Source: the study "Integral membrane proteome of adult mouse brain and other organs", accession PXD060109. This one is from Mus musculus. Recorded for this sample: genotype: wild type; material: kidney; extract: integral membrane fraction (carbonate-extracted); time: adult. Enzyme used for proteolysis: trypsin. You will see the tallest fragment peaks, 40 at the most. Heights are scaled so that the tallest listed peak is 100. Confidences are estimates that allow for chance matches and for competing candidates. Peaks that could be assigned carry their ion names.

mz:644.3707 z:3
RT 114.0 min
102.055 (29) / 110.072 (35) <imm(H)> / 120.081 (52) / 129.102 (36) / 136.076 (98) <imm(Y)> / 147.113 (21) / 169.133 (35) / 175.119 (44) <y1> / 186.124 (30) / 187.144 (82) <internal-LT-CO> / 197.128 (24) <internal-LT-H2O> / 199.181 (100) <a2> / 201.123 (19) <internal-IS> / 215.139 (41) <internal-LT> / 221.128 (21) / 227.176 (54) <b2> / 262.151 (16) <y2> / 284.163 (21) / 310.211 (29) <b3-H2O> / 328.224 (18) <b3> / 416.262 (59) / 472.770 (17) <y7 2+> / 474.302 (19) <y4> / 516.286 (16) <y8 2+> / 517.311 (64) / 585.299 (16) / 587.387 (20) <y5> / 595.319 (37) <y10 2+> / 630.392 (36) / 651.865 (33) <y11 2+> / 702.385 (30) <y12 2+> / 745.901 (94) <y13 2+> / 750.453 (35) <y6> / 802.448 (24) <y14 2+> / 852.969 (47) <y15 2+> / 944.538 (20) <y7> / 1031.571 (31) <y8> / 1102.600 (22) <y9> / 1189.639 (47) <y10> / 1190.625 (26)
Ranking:
#1 ILTISTLSASH(cam)YIVISR, probability 90%
Modifications: carbamidomethylation on H11
Elemental formula: C87H147N23O26
Backbone bonds with an ion: 14 of 16
Order not shown by the fragments: V14-I15